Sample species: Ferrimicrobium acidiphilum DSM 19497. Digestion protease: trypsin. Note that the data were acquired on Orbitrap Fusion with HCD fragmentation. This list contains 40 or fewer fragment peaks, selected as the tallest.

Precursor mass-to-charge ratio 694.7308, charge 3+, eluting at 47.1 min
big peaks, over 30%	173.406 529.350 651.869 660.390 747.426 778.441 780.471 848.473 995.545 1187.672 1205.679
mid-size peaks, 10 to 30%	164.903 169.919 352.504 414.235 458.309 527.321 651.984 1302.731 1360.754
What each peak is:
y4: 458.309
y5 +A: 529.350
y6 +M: 660.390
y7 +S: 747.426
y8 +T: 848.473
y9 +F: 995.545
y11 +PL: 1205.679
y12 +P: 1302.731
y12(2+): 651.869
y15(2+) +PVG: 778.441
b6: 527.321
b9 +PVG: 780.471
y11-18: 1187.672
Putative IDs:
- LAITGAPVGPPLFTSMAILGR (90%)
Molecular formula: C96H160N24O25S
Precursor mass error: -0.1 ppm
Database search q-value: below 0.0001
Protein: Glutamate--tRNA ligase (gltX, A0A0D8FW12)
Position in protein: 427-447
Precursor neutral mass: 2081.171 Da
Order taken from the database: L1-A6, P7-G9, P11-L12, I18-R21